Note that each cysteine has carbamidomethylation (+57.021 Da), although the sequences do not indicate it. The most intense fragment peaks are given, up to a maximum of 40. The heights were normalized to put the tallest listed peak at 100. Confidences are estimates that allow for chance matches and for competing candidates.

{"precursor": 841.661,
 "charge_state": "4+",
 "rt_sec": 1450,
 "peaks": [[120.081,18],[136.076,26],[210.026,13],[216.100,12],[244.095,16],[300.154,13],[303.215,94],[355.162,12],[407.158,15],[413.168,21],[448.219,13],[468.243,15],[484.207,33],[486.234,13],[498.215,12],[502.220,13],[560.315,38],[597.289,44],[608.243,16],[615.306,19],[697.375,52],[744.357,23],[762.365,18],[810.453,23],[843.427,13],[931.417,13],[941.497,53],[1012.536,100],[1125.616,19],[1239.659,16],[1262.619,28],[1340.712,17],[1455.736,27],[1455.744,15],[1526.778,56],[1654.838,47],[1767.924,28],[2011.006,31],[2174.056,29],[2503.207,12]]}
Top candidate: ESVDALFVNSQYDQLQADTNIAMIHAADKR
Posterior probability: 99%
Could also be: none close
Modified residues: none; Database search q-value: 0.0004; Order not shown by the fragments: E1-A5, N9-Q11, D13-Q14, A26-D28, K29-R30
Explained peaks:
y2: 303.215
y5: 560.315
y6: 697.375
y7: 810.453
y8: 941.497
y9: 1012.536
y10: 1125.616
y11: 1239.659
y12: 1340.712
y13: 1455.736
y14: 1526.778
y15: 1654.838
y16: 1767.924
y18: 2011.006
y19: 2174.056
y22: 2503.207
b5: 502.220
b6: 615.306
b7: 762.365
b4-H2O: 413.168
b5-H2O: 484.207
b6-H2O: 597.289
b7-H2O: 744.357
b8-H2O: 843.427
int(SQ): 216.100
int(DQ): 244.095
int(DAL): 300.154
int(QYD): 407.158
int(FVNS): 448.219
imm. F: 120.081
imm. Y: 136.076

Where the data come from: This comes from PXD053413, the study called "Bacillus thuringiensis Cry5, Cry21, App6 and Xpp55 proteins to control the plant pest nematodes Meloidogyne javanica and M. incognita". The sample comes from Bacillus thuringiensis. The digest was prepared with trypsin. MS used: TripleTOF 6600.